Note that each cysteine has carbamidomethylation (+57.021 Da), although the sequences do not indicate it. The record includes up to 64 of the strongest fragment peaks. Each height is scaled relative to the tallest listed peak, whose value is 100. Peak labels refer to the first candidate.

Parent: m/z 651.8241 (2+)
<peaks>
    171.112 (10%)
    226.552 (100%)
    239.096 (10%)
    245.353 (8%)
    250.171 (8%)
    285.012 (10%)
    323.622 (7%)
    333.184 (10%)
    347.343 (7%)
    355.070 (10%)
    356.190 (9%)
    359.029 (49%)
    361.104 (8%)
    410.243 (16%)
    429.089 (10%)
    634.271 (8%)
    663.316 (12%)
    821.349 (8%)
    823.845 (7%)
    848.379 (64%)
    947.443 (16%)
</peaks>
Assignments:
y3 +SAR: 333.184
y6 +NTD: 663.316
y8 +GQ: 848.379
y9 +V: 947.443
b2 +LG: 171.112
b4 +AN: 356.190
Possible peptides:
1) LGANVGQNTDSAR (90%)
Mods: none
Precursor mass error: +1.0 ppm
Matched intensity: 31%
From protein: Tripartite ATP-independent transporter solute receptor, DctP family (SAMN02745226_00087, A0A1M7RRX3)
Taxon: Fervidobacterium gondwanense
Order not shown by the fragments: L1-G2, A3-N4, G6-Q7, N8-D10, S11-R13

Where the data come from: Sample: Fervidobacterium gondwanense DSM 13020. The sample: strain: DSM 13020; genome: CP126501. The proteins were cleaved with trypsin. Data acquired on Orbitrap Exploris 480.